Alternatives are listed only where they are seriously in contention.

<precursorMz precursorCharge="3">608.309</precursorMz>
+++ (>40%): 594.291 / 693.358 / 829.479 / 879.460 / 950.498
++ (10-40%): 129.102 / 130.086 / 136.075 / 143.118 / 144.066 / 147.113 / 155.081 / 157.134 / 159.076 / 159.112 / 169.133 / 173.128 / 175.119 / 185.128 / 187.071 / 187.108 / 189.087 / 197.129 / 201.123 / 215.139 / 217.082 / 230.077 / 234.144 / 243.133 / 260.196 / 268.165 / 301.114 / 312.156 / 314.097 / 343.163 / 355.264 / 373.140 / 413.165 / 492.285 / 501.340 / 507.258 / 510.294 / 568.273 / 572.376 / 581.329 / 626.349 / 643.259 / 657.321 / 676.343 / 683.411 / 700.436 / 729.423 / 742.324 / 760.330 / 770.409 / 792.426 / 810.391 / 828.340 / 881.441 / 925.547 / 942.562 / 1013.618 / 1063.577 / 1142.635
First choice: DTIDESVIASVVSC(+57.02)LSK (prob. 99%)
Theoretical neutral mass: 1821.9030 Da | Backbone bonds with an ion: 10 of 16 | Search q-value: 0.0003 | Observed mass: 1821.905 Da | Order taken from the database: D1-T2, I3-V7, C14-L15
Fragment assignments:
y1-H2O: 129.102
y1-NH3: 130.086
y1: 147.113
a2: 189.087
b2: 217.082
y2: 234.144
b3-H2O: 312.156
y4: 507.258
y5: 594.291
b6-H2O: 643.259
y6: 693.358
b7-H2O: 742.324
b7: 760.330
y7: 792.426
y8: 879.460
y9: 950.498
y10: 1063.577
Apparently also in the isolation window: DANPGIIEALEQAGALLK/3 at m/z 608.34, with b2 187.071, y2 260.196, b3 301.114, y5 501.340, b6 568.273, y6 572.376, y7 700.436, y8 829.479, y9 942.562, y11 1142.635

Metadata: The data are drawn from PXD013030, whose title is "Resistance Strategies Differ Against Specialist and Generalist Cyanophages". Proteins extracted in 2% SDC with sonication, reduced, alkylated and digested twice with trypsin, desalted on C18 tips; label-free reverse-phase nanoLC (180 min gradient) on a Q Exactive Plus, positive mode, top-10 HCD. Proteins were proteolysed with trypsin. Fragmentation: HCD.